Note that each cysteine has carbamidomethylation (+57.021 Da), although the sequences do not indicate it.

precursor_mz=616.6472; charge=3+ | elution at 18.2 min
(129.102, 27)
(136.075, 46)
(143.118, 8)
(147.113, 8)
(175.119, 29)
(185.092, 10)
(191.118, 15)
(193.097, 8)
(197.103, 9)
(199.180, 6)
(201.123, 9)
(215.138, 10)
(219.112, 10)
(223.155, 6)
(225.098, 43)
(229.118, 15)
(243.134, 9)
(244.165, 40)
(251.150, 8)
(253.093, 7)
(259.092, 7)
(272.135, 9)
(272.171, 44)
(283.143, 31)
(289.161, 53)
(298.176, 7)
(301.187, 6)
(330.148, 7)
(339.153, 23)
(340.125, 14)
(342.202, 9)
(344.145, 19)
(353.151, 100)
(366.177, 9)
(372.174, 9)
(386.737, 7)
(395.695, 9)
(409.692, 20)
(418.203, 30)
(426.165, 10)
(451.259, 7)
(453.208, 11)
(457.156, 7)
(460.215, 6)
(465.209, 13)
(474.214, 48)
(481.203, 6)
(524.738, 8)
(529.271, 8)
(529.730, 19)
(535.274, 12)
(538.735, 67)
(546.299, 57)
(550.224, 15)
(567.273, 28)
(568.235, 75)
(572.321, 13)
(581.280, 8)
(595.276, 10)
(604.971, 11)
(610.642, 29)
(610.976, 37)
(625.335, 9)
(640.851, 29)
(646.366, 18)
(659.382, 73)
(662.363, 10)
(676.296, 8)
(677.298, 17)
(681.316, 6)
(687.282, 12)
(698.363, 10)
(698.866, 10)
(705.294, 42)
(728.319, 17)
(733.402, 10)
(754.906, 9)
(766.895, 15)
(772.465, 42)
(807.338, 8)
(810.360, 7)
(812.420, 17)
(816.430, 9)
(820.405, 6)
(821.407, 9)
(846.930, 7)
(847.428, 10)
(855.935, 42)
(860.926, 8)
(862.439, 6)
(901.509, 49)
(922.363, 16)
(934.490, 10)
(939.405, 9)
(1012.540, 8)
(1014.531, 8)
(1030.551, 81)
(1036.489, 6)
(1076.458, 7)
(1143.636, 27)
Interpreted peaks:
175.119 → y1 +R
659.382 → y5
772.465 → y6 +I
386.737 → y6^2
330.148 → b5^2
1076.458 → b8 +RM(+15.99)N
538.735 → b8^2
595.276 → b9^2 +I
457.156 → b3-NH3
529.730 → b8-H2O^2
610.642 → precursor-H2O^3
610.976 → precursor-NH3^3
First choice: (+42.01)-MNWGKRM(+15.99)NIEEIIR
Confidence: doubtful, 30%
Not ruled out: (+42.01)-M(+15.99)NWGKRMNIEEIIR, doubtful, 5%; another sequence or form, leaning, 65%
These differ only in where the modification sits.
Neutral mass: 1846.920 Da

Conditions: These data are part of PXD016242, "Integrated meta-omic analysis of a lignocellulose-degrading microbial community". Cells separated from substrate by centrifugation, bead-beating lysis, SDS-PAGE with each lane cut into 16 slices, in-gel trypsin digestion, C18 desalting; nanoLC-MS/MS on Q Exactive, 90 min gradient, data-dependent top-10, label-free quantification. Experimental condition: organism: SEM1b microbial consortium (Ruminiclostridium thermocellum, Coprothermobacter proteolyticus, Methanothermobacter thermautotrophicus and others); material: cells from culture; medium: spruce cellulose medium; time: 18 h. Peptides were produced with trypsin as the protease. The instrument in this experiment was Q Exactive; ions were fragmented by HCD.